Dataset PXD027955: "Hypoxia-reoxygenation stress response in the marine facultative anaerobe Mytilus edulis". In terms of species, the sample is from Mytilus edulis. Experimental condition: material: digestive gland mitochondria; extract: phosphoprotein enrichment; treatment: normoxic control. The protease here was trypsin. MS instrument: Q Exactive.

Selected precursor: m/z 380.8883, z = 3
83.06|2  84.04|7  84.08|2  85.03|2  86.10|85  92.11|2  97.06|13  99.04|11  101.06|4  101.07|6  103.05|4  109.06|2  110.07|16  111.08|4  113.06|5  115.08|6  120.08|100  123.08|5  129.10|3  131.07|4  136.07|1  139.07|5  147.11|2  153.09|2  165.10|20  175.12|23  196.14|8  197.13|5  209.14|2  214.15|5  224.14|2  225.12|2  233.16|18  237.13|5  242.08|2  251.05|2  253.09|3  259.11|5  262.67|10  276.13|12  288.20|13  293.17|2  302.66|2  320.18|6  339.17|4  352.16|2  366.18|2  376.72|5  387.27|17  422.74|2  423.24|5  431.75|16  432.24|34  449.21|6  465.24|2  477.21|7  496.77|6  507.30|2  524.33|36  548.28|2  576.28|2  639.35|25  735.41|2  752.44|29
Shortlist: {"LFQLDHVLR": "99%"}
Mods: none; Monoisotopic mass: 1139.6451 Da; Share of listed intensity explained: 74%; Bond coverage: 6 of 8; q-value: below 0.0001; Protein match: PARP9 (MEDL_4745, A0A8S3PZ66); Residues: 60-68; Organism: Mytilus edulis; Precursor neutral mass: 1139.643 Da; Order not shown by the fragments: L1-Q3
Peaks accounted for:
mz,ion
175.12,y1
288.20,y2
387.27,y3
524.33,y4
262.67,y4²⁺
639.35,y5
320.18,y5²⁺
752.44,y6
376.72,y6²⁺
507.30,y4-NH3
735.41,y6-NH3
431.75,y7-H2O²⁺
432.24,y7-NH3²⁺
233.16,a2
209.14,internal HV-CO
237.13,internal HV
253.09,internal DH
276.13,internal FQ
352.16,internal DHV
366.18,internal LDH
465.24,internal LDHV
84.04,immonium Q-NH3
86.10,immonium L/I
101.07,immonium Q
110.07,immonium H
120.08,immonium F